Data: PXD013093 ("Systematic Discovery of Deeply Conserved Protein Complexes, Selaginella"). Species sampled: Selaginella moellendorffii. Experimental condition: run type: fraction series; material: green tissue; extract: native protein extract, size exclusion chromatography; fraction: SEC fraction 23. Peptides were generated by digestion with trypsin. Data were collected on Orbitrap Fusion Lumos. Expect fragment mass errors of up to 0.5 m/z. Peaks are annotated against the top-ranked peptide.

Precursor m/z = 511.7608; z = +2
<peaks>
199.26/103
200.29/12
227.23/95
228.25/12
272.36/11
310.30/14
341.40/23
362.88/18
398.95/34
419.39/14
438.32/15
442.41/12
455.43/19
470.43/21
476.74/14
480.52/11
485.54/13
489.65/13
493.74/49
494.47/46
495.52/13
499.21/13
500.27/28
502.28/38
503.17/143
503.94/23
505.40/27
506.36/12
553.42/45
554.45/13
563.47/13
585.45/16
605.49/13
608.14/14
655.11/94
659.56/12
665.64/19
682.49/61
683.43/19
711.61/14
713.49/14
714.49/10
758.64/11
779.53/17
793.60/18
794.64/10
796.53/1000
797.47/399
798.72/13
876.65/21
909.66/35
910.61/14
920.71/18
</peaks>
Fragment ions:
m/z 199.26: a2
m/z 227.23: b2
m/z 341.40: b3
m/z 398.95: y6^2+
m/z 470.43: b4
m/z 503.17: parent-18^2+
m/z 553.42: y4
m/z 554.45: y4 M+1
m/z 682.49: y5
m/z 683.43: y5 M+1
m/z 796.53: y6
m/z 797.47: y6 M+1
m/z 876.65: b7
m/z 909.66: y7
m/z 910.61: y7 M+1
Proposed peptide: LINEDQYK
How sure: near certain, 99%
Modifications: none | Precursor mass error: -1.0 ppm | Backbone bonds with an ion: 5 of 7 | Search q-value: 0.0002 | Precursor neutral mass: 1021.507 Da